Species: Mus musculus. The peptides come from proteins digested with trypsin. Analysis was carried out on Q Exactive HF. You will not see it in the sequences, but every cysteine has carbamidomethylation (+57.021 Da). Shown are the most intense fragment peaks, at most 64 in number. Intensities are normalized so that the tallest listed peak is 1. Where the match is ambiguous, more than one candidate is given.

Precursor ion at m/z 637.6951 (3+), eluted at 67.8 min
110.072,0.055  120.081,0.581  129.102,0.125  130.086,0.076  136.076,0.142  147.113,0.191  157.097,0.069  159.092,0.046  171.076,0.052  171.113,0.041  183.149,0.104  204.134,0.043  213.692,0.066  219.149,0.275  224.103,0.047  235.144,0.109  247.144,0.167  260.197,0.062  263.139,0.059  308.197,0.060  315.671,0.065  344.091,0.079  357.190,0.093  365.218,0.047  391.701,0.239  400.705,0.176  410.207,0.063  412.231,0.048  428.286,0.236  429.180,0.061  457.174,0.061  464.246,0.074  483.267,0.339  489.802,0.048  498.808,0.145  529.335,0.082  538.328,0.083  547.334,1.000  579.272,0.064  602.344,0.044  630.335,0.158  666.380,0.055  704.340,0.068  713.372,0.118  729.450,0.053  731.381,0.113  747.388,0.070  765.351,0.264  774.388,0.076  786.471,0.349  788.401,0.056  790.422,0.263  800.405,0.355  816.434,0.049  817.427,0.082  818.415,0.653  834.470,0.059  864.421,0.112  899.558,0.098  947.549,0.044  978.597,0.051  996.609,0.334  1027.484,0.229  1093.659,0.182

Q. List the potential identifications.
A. RSPAAFTSPPIGTVTPALK
Confidence: confident

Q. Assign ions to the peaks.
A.
ion	m/z
imm(F)	120.081
y1-H2O	129.102
y1-NH3	130.086
y1	147.113
internal IG	171.113
y2	260.197
internal PPI	308.197
b6(2+)	315.671
b7-H2O(2+)	357.190
internal PPIG	365.218
b8-H2O(2+)	400.705
b4	412.231
y4	428.286
b5	483.267
y10-H2O(2+)	489.802
y10(2+)	498.808
y5	529.335
y11-H2O(2+)	538.328
y11(2+)	547.334
a6	602.344
b6	630.335
b7-H2O	713.372
y7	729.450
b7	731.381
y8	786.471
a8	790.422
b8-H2O	800.405
b8	818.415
y17(2+)	834.470
y9	899.558
y10-H2O	978.597
y10	996.609
y11	1093.659

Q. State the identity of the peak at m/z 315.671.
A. The annotation at m/z 315.671 is b6(2+), which stands for the first 6 residues (RSPAAF), charge 2+.

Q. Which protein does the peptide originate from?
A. Polymerase delta-interacting protein 3 (Poldip3, Q8BG81), residues 126 to 144.